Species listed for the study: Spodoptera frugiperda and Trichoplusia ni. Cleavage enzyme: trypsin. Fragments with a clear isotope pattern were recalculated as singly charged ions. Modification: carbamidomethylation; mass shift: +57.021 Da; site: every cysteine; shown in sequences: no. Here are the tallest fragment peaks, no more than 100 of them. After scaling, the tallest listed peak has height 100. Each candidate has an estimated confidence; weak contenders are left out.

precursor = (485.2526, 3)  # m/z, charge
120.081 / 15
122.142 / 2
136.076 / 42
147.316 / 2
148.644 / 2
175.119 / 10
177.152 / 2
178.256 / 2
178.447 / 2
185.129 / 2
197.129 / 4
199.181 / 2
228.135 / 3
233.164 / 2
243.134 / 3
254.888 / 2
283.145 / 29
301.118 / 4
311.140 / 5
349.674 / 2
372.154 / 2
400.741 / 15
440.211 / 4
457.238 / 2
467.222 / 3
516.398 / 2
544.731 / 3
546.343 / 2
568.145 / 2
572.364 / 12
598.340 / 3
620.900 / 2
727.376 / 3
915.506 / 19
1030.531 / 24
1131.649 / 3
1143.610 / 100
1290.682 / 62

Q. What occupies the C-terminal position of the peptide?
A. Arginine, R.

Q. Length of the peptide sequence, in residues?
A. Residue count: 12.

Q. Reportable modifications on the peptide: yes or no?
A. None to report.

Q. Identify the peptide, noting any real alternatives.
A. YFLDDLDRLGAR
Probability correct: 0.99
Runners-up: -

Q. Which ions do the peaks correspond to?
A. {"y1": 175.119, "y5": 572.364, "y7^2": 400.741, "y8": 915.506, "y9": 1030.531, "y10": 1143.610, "y11": 1290.682, "b2": 311.140, "a2": 283.145, "precursor^2": 727.376, "immonium F": 120.081, "immonium Y": 136.076}

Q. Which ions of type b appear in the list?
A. b2.

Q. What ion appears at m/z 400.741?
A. The peak at m/z 400.741 is the ion y7^2, which here means the last 7 residues (LDRLGAR), charge 2+.

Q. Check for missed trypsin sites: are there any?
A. 1, after R8.

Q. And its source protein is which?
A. Guanine nucleotide-binding protein G(O) subunit alpha isoform X1 (LOC118265708, A0A9R0CZD9, Spodoptera frugiperda), residues 155 to 166 (other genes whose proteins hold it: 1).